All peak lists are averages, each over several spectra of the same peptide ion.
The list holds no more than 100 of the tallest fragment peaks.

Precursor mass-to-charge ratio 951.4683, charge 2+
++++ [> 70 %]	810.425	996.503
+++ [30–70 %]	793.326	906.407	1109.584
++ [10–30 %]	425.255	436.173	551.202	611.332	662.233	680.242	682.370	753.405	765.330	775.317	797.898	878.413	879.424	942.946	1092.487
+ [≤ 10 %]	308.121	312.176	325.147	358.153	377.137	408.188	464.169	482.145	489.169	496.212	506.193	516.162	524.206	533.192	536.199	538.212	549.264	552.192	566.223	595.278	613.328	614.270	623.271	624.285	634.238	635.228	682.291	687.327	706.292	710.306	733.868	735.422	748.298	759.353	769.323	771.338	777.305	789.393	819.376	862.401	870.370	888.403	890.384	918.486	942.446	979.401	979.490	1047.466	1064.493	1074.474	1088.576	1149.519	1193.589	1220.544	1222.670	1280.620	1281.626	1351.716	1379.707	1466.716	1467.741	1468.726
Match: SGYQDELLWGAAWLHR
Reliability: very strong
Molecular formula: C88H124N24O24
Matched intensity: 76%
What each peak is: 308.12 (b3); 312.18 (y2); 358.15 (int. DEL); 408.19 (a4); 425.26 (y3); 436.17 (b4); 464.17 (int. GYQD); 533.19 (b5-H2O); 536.20 (int. YQDE); 551.20 (b5); 611.33 (y4); 662.23 (b6-H2O); 680.24 (b6); 682.37 (y5); 733.87 (y12^2); 753.41 (y6); 765.33 (a7); 775.32 (b7-H2O); 789.39 (y13-NH3^2); 793.33 (b7); 797.90 (y13^2); 810.43 (y7); 878.41 (a8); 879.42 (y14^2); 888.40 (b8-H2O); 906.41 (b8); 942.45 (prec-H2O^2); 942.95 (prec-NH3^2); 996.50 (y8); 1064.49 (a9); 1074.47 (b9-H2O); 1092.49 (b9); 1109.58 (y9); 1149.52 (b10); 1220.54 (b11); 1222.67 (y10); 1351.72 (y11); 1466.72 (y12); 1467.74 (y12+i); 1468.73 (y12+2i)

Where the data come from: The sample was taken from Zea mays. Fragmentation used: CID.